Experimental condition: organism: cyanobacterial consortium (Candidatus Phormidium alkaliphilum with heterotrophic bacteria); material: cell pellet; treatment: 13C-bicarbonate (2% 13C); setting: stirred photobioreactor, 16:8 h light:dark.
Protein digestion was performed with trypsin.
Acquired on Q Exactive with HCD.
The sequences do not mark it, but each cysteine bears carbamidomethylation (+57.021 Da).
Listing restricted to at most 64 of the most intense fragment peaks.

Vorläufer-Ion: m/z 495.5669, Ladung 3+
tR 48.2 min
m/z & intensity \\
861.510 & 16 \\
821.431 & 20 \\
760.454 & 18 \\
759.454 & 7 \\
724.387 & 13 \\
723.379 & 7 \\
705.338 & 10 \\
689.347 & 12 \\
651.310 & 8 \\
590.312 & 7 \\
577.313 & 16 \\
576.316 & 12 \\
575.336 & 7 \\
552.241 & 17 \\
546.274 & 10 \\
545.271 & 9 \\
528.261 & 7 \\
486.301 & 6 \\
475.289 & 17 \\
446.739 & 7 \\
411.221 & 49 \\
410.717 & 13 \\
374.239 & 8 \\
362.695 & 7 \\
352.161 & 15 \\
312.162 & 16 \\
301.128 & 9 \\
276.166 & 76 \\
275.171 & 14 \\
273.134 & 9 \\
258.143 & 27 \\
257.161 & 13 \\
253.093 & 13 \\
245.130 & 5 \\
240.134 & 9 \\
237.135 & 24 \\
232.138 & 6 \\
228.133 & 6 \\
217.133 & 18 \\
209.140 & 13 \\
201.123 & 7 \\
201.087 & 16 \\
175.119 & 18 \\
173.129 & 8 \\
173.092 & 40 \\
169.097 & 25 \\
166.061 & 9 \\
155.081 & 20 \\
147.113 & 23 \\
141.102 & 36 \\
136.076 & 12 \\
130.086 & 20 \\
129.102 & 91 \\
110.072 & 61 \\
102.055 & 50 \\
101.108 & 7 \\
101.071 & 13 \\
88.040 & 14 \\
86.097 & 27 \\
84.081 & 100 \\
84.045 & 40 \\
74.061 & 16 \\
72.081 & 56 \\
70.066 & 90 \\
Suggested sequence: AEVHDVEDDTVQK (high)
Modifications: none; Formula: C61H97N17O26; Monoisotopic mass: 1483.6791 Da; Mass error: -0.1 ppm; Explained intensity: 50%; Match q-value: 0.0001; Order not shown by the fragments: A1-E2, V3-D5
Peak identities: 147.11 is y(1)+, 74.06 is y(1)++, 275.17 is y(2)+, 374.24 is y(3)+, 475.29 is y(4)+, 590.31 is y(5)+, 705.34 is y(6)+, 201.09 is b(2)+, 552.24 is b(5)+, 651.31 is b(6)+, 129.10 is y(1)-H2O+, 130.09 is y(1)-NH3+, 257.16 is y(2)-H2O+, 258.14 is y(2)-NH3+, 173.09 is a(2)+, 352.16 is internal VHD, 72.08 is imm(V), 84.05 is imm(E-H2O), 84.08 is imm(K-NH3), 88.04 is imm(D), 101.07 is imm(Q), 101.11 is imm(K), 102.06 is imm(E), 110.07 is imm(H)